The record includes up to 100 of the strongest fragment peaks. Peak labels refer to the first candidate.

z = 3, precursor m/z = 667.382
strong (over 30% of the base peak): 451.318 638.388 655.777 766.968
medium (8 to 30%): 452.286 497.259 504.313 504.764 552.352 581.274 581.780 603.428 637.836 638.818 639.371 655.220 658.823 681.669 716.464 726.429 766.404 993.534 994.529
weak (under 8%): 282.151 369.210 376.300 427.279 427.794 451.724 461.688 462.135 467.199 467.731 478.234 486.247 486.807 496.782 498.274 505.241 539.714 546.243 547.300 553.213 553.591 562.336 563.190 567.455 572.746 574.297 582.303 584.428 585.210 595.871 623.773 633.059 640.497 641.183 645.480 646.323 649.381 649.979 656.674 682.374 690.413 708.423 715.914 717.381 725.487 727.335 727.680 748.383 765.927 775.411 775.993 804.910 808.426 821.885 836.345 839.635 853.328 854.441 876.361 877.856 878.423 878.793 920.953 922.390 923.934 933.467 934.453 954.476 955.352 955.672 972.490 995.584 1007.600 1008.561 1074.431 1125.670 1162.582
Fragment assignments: y1 at 451.318 | y2 at 552.352 | b7 isotope at 994.529 | b7 at 993.534 | y4 at 726.429 | y7++ at 504.313 | y7 at 1007.600 | y4-H2O at 708.423 | b5 at 808.426
Leading candidate: [+304.2071]-AVFGENAPAISSTK[+304.2071] (90%)
Matched intensity: 18%; Backbone bonds with an ion: 5 of 13; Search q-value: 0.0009; Order taken from the database: A1-E5, N6-A7, P8-I10

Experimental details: Organism of origin: Streptomyces formicae. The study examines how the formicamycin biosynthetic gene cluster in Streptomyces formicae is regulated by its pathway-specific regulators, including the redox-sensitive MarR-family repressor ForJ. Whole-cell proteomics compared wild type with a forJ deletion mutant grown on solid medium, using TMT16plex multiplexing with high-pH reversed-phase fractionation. Sample details: material: whole-cell biomass; medium: SFM agar; time: 5 days growth. The digesting enzyme was trypsin. The spectra come from Orbitrap Eclipse, and fragmentation was by CID.